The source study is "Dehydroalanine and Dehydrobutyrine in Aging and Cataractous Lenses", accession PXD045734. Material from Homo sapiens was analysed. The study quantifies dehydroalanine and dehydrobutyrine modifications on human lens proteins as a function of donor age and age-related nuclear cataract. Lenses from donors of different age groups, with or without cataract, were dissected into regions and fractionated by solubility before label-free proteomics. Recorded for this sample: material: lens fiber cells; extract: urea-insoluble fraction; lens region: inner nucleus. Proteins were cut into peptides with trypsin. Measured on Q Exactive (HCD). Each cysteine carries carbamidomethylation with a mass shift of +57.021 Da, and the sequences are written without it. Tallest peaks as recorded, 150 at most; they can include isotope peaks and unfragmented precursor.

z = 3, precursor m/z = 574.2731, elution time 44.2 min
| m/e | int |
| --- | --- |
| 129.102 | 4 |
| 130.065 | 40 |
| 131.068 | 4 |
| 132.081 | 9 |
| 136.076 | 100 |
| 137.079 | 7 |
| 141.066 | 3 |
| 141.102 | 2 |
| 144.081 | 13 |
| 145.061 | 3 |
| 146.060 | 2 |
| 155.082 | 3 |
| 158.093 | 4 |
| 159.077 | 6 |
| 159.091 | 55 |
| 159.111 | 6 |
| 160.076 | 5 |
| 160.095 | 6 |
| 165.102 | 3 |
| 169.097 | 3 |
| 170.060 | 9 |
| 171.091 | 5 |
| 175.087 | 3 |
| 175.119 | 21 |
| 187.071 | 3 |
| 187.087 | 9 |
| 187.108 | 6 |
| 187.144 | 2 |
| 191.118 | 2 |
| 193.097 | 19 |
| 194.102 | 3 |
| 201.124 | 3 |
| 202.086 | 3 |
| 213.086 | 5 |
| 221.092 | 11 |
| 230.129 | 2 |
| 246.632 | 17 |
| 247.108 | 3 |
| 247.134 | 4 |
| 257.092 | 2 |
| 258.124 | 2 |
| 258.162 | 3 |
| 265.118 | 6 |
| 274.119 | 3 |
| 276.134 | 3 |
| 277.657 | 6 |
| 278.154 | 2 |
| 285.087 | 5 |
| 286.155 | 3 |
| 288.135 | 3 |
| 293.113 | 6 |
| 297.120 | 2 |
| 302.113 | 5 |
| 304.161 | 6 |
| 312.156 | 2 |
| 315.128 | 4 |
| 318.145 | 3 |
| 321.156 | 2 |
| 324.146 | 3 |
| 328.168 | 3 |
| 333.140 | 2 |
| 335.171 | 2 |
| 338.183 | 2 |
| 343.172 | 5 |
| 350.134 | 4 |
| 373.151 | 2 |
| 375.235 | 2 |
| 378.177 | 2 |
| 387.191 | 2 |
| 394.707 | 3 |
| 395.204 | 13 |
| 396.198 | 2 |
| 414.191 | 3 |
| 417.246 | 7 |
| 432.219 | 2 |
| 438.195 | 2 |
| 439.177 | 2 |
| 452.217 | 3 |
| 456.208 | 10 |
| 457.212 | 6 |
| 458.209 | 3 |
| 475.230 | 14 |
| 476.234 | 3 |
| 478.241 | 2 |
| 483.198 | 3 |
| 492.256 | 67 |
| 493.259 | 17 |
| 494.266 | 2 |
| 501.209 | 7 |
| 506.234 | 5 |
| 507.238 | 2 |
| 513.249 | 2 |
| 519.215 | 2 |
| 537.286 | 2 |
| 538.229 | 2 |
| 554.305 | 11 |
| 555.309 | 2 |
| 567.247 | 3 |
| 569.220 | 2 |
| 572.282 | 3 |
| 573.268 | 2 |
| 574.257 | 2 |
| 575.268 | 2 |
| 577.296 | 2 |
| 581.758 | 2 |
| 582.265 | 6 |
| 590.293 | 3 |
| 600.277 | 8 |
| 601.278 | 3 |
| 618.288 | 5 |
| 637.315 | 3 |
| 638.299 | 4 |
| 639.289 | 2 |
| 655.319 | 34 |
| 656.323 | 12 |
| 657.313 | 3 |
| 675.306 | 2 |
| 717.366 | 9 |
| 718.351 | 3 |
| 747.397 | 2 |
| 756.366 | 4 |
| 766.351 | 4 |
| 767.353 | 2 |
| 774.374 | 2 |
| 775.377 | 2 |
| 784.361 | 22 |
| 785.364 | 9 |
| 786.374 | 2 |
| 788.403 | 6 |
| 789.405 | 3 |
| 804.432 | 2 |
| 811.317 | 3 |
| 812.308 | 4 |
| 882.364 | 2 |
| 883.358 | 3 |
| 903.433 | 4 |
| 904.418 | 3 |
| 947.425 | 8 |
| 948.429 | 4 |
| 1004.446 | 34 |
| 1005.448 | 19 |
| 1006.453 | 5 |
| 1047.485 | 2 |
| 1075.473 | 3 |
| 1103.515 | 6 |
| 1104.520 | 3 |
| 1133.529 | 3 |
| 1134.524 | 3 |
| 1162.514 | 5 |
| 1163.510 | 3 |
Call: VSSGTWVGYQ(+0.98)YPGYR
How sure: 99%
Mods: deamidation on Q10; Calculated mass: 1719.7893 Da; Intensity explained: 62%; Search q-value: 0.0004; Neutral mass: 1719.797 Da; Order not shown by the fragments: V1-S2, S3-W6
Interpreted peaks: immonium Y 136.08 | immonium Y 13C 137.08 | int(GT-H2O) 141.07 | int(SG) 145.06 | int(PG) 155.08 | y1-NH3+ 158.09 | int(GT) 159.08 | immonium W 159.09 | a2+ 159.11 | immonium W 13C 160.10 | b2-H2O+ 169.10 | y1+ 175.12 | b2+ 187.11 | int(GY-CO) 193.10 | int(GY-CO) 13C 194.10 | int(GY) 221.09 | y4++ 246.63 | y4++ 13C 247.13 | int(WV-CO) 258.16 | int(YQ(+0.98)-CO) 265.12 | int(WV) 286.16 | int(TW) 288.14 | int(YQ(+0.98)) 293.11 | int(YPG) 318.15 | y2-NH3+ 321.16 | int(SSGT) 333.14 | y2+ 338.18 | int(GYQ(+0.98)) 350.13 | y3-NH3+ 378.18 | y3+ 395.20 | y4-NH3+ 475.23 | y4-NH3+ 13C 476.23 | y4+ 492.26 | y4+ 13C 493.26 | y4+ 13C2 494.27 | a6+ 590.29 | b6-H2O+ 600.28 | b6-H2O+ 13C 601.28 | b6+ 618.29 | y5-NH3+ 638.30 | y5+ 655.32 | y5+ 13C 656.32 | b8-H2O+ 756.37 | b8+ 774.37 | b8+ 13C 775.38 | y6+ 784.36 | y6+ 13C 785.36 | y6+ 13C2 786.37 | y7+ 947.43 | y7+ 13C 948.43 | y8+ 1004.45 | y8+ 13C 1005.45 | y8+ 13C2 1006.45 | y9+ 1103.52 | y9+ 13C 1104.52